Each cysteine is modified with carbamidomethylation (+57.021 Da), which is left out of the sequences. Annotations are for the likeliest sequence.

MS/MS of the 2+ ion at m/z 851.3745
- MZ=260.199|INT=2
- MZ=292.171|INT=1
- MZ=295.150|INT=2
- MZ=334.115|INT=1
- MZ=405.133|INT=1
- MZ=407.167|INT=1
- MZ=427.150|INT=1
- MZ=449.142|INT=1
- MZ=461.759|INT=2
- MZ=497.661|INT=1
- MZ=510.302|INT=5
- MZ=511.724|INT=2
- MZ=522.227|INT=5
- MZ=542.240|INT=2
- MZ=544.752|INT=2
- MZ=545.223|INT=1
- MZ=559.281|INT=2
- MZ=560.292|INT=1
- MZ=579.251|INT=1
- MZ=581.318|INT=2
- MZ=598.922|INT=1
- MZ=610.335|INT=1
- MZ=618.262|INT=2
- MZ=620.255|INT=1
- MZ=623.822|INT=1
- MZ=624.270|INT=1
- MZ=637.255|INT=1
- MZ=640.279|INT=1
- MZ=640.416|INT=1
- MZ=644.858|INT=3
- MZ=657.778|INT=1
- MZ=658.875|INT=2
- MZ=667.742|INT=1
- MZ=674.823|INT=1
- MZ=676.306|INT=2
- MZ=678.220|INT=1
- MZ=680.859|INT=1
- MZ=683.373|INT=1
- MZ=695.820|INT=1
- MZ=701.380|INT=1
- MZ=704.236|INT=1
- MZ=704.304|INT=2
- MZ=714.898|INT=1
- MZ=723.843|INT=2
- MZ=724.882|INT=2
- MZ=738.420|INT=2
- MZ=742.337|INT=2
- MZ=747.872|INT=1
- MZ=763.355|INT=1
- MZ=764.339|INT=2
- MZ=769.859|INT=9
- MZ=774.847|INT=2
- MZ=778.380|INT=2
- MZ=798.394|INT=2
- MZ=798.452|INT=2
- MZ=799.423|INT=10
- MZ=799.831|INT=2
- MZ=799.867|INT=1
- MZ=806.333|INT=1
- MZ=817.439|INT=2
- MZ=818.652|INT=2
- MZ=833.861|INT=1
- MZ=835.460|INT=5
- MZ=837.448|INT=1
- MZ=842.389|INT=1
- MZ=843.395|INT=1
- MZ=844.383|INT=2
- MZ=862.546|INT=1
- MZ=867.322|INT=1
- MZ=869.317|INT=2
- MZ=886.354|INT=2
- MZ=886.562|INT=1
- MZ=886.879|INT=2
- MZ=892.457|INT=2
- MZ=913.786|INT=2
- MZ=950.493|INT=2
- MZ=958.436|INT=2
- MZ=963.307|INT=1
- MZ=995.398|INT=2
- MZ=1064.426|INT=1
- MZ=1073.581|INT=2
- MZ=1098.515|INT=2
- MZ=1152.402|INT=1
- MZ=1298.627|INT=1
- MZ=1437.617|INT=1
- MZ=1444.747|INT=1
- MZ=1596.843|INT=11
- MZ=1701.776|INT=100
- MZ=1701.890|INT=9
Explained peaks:
mz,ion
260.20,y2
510.30,y4
738.42,y6
835.46,y7
950.49,y8
769.86,y13++
292.17,b2
522.23,b4
637.26,b5
867.32,b7
817.44,y7-H2O
842.39,prec-H2O++
1701.78,prec
Suggested sequence: YKDDDDDPVESYLK [90%]
PTMs: none
Molecular formula: C74H108N16O30
Monoisotopic mass: 1700.7417 Da
Mass error: -4.3 ppm
Backbone bonds with an ion: 9 of 13
Measured neutral mass: 1700.734 Da

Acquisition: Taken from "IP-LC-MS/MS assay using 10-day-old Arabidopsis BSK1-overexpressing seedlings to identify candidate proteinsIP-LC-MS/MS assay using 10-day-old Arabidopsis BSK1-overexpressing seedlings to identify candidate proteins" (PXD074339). The sample originates from Arabidopsis thaliana. Experimental condition: material: seedlings; time: 10 days; extract: anti-GFP immunoprecipitation. Digestion of the proteins employed trypsin. Data were collected with CID fragmentation on timsTOF Pro.